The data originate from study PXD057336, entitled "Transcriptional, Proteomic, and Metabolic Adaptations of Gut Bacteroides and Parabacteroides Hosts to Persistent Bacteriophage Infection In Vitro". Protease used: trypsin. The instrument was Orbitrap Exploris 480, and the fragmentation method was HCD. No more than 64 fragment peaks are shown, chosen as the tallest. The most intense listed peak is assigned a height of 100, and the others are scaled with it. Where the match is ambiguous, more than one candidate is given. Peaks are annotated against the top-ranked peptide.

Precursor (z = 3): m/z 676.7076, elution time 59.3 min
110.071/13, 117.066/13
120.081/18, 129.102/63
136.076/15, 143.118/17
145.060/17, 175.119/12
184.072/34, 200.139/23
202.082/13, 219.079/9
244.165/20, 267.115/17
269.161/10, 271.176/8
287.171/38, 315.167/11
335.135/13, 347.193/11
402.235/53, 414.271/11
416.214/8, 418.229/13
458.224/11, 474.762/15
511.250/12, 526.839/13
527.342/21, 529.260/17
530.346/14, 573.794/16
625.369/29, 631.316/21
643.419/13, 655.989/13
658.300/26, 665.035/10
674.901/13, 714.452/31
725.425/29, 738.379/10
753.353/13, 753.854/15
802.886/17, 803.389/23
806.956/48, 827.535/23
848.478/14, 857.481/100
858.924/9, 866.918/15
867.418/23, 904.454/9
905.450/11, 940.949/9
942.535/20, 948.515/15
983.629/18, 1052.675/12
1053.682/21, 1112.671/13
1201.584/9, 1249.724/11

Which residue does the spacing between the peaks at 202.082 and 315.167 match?
The distance between the peaks is 113.085, which fits the residue mass of leucine or isoleucine (L/I), 113.084.

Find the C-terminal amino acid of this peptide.
Lysine (K)

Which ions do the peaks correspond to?
m/z 402.235: y4
m/z 643.419: y6 +IK
m/z 714.452: y7 +A
m/z 827.535: y8 +I
m/z 414.271: y8^2
m/z 983.629: y10 +GV
m/z 1112.671: y11 +E
m/z 1249.724: y12 +H
m/z 625.369: y12^2
m/z 674.901: y13^2 +V
m/z 725.425: y14^2 +T
m/z 806.956: y15^2 +Y
m/z 857.481: y16^2 +T
m/z 942.535: y18^2 +GL
m/z 145.060: b2 +GS
m/z 202.082: b3 +G
m/z 315.167: b4 +L
m/z 416.214: b5 +T
m/z 1201.584: b12
m/z 129.102: y1-H2O
m/z 287.171: y3-H2O
m/z 848.478: y16-H2O^2
m/z 184.072: b3-H2O
m/z 117.066: a2
m/z 110.071: Imm-H
m/z 136.076: Imm-Y

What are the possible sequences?
1) GSGLTYTVHEGVIAIKPASK (prob. 99%)

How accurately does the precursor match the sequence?
We calculate m/z 676.7090, so the error is -2.1 ppm.

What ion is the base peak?
The ion observed at m/z 857.481 is y16^2. It represents the last 16 residues (TYTVHEGVIAIKPASK), charge 2+.

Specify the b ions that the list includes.
b2, b3, b4, b5 and b12.